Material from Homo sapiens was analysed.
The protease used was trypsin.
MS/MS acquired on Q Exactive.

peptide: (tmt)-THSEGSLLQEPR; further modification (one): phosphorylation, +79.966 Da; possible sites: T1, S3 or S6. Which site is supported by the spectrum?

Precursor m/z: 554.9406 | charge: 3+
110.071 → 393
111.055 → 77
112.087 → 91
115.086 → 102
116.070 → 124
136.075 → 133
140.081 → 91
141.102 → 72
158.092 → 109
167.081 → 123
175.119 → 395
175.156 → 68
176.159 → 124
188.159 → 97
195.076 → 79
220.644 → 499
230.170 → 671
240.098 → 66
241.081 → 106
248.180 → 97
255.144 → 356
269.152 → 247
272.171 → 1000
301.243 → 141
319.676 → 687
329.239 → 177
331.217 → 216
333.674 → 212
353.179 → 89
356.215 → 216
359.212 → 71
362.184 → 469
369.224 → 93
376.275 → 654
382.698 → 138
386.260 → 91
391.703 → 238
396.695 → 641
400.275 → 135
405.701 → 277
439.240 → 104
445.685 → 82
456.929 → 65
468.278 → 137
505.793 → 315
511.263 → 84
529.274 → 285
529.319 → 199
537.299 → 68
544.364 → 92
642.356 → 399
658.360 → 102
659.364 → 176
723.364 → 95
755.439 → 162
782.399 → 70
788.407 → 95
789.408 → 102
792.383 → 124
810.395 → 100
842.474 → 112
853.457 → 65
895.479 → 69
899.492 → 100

Localization to S3 is in line with b1 at 331.217 and b2 at 468.278; localization to T1 is not. A fit to y7 at 842.474 and y8 at 899.492 is obtained with S3 and not with S6. The position is S3, as in (tmt)-THS(ph)EGSLLQEPR.

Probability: 99%
Peaks accounted for: 110.071 imm. H, 112.087 imm. R-NH3, 158.092 y1-NH3, 175.119 y1, 230.170 tag ion, 255.144 y2-NH3, 269.152 b3-H3PO4++, 272.171 y2, 331.217 b1, 333.674 b4-H3PO4++, 362.184 b5-H3PO4++, 405.701 b6-H3PO4++, 445.685 b6-H2O++, 468.278 b2, 511.263 y4-H2O, 529.274 y4, 537.299 b3-H3PO4, 642.356 y5, 723.364 b5-H3PO4, 755.439 y6, 810.395 b6-H3PO4, 842.474 y7, 899.492 y8